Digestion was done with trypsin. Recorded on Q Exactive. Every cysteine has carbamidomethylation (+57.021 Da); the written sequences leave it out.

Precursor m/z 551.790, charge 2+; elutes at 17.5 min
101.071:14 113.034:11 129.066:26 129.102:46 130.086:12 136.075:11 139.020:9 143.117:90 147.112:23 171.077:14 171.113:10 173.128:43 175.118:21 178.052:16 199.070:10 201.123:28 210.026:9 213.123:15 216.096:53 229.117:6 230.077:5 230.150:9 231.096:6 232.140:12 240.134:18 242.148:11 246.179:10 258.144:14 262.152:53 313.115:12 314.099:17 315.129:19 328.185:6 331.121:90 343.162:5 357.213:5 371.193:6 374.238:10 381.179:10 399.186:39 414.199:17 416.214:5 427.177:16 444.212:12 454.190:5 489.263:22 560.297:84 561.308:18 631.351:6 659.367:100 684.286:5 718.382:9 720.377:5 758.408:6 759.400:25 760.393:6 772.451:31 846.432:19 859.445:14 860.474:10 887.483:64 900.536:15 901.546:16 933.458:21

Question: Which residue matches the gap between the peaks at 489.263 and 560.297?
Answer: Here the gap is 71.034, a match for alanine (A) with its residue mass of 71.037.

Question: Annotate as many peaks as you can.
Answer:
imm(Q) 101.071
y1-H2O 129.102
y1-NH3 130.086
internal-VA-CO 143.117
y1 147.112
internal-VA 171.113
b2-NH3 199.070
internal-DL-CO 201.123
b2 216.096
internal-DL 229.117
internal-ND 230.077
y2 246.179
b3-H2O 313.115
b3-NH3 314.099
internal-ADQ 315.129
internal-DLV 328.185
b3 331.121
internal-NDL 343.162
y3-NH3 357.213
y3 374.238
internal-VADQ 414.199
b4-NH3 427.177
y4 489.263
y5 560.297
y6 659.367
y7 772.451
y8 887.483

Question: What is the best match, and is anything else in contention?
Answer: TNDLVADQVK (confident)